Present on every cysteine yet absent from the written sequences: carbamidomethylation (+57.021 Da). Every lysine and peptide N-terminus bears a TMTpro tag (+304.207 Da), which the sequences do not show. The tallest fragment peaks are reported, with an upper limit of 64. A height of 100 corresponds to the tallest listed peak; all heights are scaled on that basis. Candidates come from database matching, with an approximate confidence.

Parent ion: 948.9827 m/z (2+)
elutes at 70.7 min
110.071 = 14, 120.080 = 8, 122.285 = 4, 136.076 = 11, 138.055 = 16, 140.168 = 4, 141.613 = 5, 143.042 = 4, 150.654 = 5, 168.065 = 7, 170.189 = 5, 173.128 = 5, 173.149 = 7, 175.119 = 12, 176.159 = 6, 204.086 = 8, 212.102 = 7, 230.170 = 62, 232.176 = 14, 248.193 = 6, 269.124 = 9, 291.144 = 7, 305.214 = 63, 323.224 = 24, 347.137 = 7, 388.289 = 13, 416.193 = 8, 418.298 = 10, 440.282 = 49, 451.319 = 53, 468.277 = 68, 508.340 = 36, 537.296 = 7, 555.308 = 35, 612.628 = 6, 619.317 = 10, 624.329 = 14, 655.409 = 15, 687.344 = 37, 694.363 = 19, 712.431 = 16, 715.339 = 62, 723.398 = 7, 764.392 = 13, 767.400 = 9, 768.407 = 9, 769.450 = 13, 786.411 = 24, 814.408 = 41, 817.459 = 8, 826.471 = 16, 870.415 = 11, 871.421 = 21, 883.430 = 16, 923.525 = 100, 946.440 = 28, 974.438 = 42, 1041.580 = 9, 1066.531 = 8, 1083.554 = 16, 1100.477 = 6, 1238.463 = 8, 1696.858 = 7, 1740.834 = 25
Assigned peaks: 451.32: y1 +K, 508.34: y2 +G, 655.41: y3 +F, 712.43: y4 +G, 769.45: y5 +G, 826.47: y6 +G, 923.53: y7 +P, 1083.55: y8 +C, 468.28: b1 +Y, 555.31: b2 +S, 715.34: b3 +C, 814.41: b4 +V, 974.44: b5 +C, 1066.53: y8-NH3, 537.30: b2-H2O, 440.28: a1, 687.34: a3, 786.41: a4, 946.44: a5, 212.10: int PGG, 269.12: int PGGG, 347.14: int SCV, 416.19: int PGGGF, 120.08: Imm-F, 136.08: Imm-Y, 305.21: tag ion
Putative peptide: YSCVCPGGGFGK
Reliability: high, 99%
Modifications: only the fixed ones
Error: -0.6 ppm
Intensity explained: 64%
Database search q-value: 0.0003
Source protein: FAT atypical cadherin 1 (Fat1, A0A1L1SQU7)
Location: 3839-3850
Species: Mus musculus

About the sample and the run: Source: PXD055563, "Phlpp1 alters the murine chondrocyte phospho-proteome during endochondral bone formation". The biological material was derived from Mus musculus. The sample: material: chondrocytes; extract: total protein (unenriched); fraction: 01. Proteins were digested with trypsin. The mass spectrometer used for acquisition was Orbitrap Fusion Lumos.